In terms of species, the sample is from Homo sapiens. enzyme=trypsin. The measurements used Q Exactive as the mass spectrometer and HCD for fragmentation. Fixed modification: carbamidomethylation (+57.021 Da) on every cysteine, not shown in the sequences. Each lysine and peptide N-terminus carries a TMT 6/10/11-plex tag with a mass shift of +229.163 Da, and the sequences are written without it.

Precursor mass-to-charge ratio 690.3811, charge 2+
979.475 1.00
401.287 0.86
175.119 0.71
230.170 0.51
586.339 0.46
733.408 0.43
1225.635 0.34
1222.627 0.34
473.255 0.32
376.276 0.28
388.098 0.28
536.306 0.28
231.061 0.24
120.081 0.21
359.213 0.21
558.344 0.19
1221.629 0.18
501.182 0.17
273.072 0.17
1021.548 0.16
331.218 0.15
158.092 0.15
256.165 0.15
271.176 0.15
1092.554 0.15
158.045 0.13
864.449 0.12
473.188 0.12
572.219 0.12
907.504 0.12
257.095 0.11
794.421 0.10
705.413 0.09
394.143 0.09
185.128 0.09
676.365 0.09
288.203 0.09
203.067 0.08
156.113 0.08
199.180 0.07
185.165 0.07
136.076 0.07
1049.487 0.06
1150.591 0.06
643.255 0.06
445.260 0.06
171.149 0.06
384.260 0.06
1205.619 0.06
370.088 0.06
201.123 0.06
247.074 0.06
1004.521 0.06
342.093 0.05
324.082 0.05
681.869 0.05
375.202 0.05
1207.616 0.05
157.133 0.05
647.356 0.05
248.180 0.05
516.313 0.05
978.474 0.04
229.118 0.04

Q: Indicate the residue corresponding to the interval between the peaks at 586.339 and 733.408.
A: Here the gap is 147.069, a match for phenylalanine (F) with its residue mass of 147.068.

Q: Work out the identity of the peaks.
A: 175.119 is y1+ +R | 288.203 is y2+ +L | 401.287 is y3+ +L | 516.313 is y4+ +D | 647.356 is y5+ +M | 794.421 is y6+ +F | 907.504 is y7+ +L | 1021.548 is y8+ +N | 359.213 is b1+ +E | 473.255 is b2+ +N | 586.339 is b3+ +L | 733.408 is b4+ +F | 864.449 is b5+ +M | 979.475 is b6+ +D | 1092.554 is b7+ +L | 158.092 is y1-NH3+ | 271.176 is y2-NH3+ | 384.260 is y3-NH3+ | 1004.521 is y8-NH3+ | 331.218 is a1+ | 445.260 is a2+ | 558.344 is a3+ | 705.413 is a4+ | 681.869 is parent-NH3++ | 201.123 is DL-CO internal | 229.118 is DL internal | 247.074 is MD internal | 375.202 is NLF internal | 394.143 is FMD internal | 120.081 is F immonium | 230.170 is intact tag

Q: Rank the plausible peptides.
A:
#1 ENLFMDLLR [almost certain, 99%]

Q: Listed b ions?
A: b1, b2, b3, b4, b5, b6 and b7.

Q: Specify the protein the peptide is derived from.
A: Nuclear pore complex protein Nup205 (NUP205, Q92621), residues 860 to 868.